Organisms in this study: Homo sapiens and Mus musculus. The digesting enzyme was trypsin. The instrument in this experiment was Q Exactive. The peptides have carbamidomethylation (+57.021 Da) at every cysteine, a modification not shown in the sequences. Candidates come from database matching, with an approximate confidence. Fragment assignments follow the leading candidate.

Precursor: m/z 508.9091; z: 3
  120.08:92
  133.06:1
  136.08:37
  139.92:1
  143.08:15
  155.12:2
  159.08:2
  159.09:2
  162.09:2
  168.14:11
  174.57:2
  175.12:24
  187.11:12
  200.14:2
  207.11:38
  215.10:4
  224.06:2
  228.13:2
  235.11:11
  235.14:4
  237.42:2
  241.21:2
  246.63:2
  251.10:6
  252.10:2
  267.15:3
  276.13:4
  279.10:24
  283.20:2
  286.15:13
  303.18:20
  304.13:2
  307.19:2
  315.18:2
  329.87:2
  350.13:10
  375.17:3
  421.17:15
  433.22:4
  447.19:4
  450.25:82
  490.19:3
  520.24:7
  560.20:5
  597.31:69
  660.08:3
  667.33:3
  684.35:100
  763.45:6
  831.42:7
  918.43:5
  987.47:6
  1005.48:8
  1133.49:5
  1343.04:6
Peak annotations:
m/z 136.08: imm Y
m/z 143.08: b2
m/z 175.12: y1
m/z 187.11: int. VS
m/z 207.11: int. AY-CO
m/z 215.10: int. DV
m/z 235.11: int. AY
m/z 251.10: int. YD-CO
m/z 276.13: int. FQ
m/z 279.10: int. YD
m/z 286.15: y2-NH3
m/z 303.18: y2
m/z 350.13: int. AYD
m/z 421.17: b4
m/z 433.22: y3-NH3
m/z 450.25: y3
m/z 520.24: b5
m/z 597.31: y4
m/z 684.35: y5
m/z 831.42: y6
m/z 987.47: y8-H2O
m/z 1005.48: y8
Possible peptides:
* AAYDVSSFSFFQR (very strong, 99%)
Mods: none
Precursor error: +0.6 ppm
Measured neutral mass: 1523.705 Da
Residues the ladder does not order: Y3-D4